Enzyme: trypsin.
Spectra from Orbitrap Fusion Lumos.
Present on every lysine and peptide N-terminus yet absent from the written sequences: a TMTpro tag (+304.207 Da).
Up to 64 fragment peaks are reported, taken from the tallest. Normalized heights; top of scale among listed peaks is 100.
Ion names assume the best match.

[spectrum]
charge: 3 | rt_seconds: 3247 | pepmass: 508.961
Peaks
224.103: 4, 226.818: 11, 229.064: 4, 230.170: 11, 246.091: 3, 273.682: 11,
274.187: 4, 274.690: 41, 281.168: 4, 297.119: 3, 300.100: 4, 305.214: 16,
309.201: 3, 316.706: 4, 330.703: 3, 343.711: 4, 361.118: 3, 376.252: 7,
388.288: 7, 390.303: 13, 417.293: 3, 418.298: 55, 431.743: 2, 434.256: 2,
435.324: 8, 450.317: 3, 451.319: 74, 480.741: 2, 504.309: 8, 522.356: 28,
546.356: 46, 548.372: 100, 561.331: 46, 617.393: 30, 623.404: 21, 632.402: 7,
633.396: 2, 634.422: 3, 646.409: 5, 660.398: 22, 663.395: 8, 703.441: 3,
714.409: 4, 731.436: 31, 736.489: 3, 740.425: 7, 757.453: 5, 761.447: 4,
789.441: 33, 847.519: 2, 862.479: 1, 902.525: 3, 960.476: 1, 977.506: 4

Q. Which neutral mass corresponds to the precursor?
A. The m/z less the proton mass (1.00728), all multiplied by 3, is 1523.861 Da.

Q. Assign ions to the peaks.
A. 451.319 y1 +K, 548.372 y2 +P, 274.690 y2^2+, 663.395 y3 +D, 418.298 b1 +I, 546.356 b2 +Q, 617.393 b3 +A, 731.436 b4 +N, 862.479 b5 +M, 977.506 b6 +D, 714.409 b4-NH3, 960.476 b6-NH3, 390.303 a1, 703.441 a4, 246.091 internal NM, 361.118 internal NMD, 305.214 cleaved tag

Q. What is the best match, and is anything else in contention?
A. IQANMDPK (prob. 99%)